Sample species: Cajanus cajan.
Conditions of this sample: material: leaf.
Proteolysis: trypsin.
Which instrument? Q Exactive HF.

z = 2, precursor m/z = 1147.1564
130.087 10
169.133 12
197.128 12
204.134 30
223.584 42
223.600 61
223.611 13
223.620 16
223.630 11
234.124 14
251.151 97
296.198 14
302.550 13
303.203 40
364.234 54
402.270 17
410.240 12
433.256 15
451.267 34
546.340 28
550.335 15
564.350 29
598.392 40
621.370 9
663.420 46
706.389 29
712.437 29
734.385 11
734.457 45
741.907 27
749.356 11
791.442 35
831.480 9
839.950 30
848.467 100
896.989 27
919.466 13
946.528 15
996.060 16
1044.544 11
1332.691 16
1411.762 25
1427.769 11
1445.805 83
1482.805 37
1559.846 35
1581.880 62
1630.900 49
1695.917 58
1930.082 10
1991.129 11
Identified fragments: 204.134 (y2), 303.203 (y3), 402.270 (y4), 598.392 (y6), 712.437 (y7), 1445.805 (y14), 1559.846 (y15), 1630.900 (y16), 1930.082 (y19), 251.151 (b2), 364.234 (b3), 451.267 (b4), 564.350 (b5), 663.420 (b6), 734.457 (b7), 1411.762 (b13), 706.389 (b13++), 1482.805 (b14), 741.907 (b14++), 1581.880 (b15), 791.442 (b15++), 1695.917 (b16), 848.467 (b16++), 896.989 (b17++), 946.528 (b18++), 1991.129 (b19), 996.060 (b19++), 130.087 (y1-NH3), 433.256 (b4-H2O), 546.340 (b5-H2O), 831.480 (b8-NH3), 839.950 (b16-NH3++), 169.133 (int PV-CO), 197.128 (int PV), 296.198 (int PVV), 410.240 (int VNPV)
Top candidate: IHLSLVANPSHLEAVNPVVVGK
Confidence: 99%
Modified residues: none | Chemical formula: C104H173N29O29 | Error: +1.2 ppm | Intensity explained: 82% | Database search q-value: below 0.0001 | Organism: Cajanus cajan | Measured neutral mass: 2292.298 Da